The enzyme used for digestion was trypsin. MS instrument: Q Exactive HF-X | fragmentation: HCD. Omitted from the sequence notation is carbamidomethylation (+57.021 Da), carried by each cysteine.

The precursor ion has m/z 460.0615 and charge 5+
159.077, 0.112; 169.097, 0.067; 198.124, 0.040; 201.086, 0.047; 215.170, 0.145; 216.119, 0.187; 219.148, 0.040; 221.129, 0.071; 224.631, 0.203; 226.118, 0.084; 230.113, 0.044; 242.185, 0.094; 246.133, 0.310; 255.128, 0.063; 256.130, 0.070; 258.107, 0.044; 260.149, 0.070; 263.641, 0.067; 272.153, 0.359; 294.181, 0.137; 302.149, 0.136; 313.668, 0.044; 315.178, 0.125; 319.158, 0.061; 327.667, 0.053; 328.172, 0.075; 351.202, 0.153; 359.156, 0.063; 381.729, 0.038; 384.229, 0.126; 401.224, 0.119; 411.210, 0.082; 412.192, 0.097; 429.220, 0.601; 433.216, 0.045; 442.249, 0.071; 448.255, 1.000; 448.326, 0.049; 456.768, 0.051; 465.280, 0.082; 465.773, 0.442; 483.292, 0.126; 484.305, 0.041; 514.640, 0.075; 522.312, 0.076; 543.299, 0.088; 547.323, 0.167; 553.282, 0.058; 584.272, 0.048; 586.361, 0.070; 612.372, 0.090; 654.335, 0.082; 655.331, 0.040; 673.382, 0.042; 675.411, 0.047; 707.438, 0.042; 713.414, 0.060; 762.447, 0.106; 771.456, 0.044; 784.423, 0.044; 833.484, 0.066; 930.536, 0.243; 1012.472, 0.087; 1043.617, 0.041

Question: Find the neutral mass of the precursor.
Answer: Subtract 1.00728 from the m/z and multiply the result by 5: 2295.271 Da.

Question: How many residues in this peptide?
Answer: Peptide length = 22 residues.

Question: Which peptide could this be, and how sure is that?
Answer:
1. TGRNPQTGAEIKIPASKVPGFK 99%

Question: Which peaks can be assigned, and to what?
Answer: 294.18: y2, 351.20: y3, 448.26: y4, 224.63: y4++, 547.32: y5, 675.41: y6, 762.45: y7, 381.73: y7++, 833.48: y8, 930.54: y9, 465.77: y9++, 1043.62: y10, 522.31: y10++, 586.36: y11++, 707.44: y13++, 771.46: y15++, 514.64: y15+++, 713.41: y20+++, 159.08: b2, 315.18: b3, 429.22: b4, 263.64: b5++, 654.34: b6, 327.67: b6++, 1012.47: b10, 216.12: y4-NH3++, 456.77: y9-H2O++, 411.21: b4-H2O, 412.19: b4-NH3, 255.13: b5-NH3++, 319.16: b6-NH3++, 433.22: b9-H2O++, 401.22: a4, 169.10: internal PA, 198.12: internal PQ-CO, 201.09: internal AE, 226.12: internal PQ, 230.11: internal QT, 242.19: internal IK, 256.13: internal PAS, 258.11: internal GAE, 302.15: internal PGF, 328.17: internal GRN, 359.16: internal TGAE, 483.29: internal PASKV

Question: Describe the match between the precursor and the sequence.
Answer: The calculated m/z is 460.0613, so the error is +0.5 ppm.

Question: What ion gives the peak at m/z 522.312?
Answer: The identity of the m/z 522.312 peak is y10++: the last 10 residues (IPASKVPGFK), charge 2+.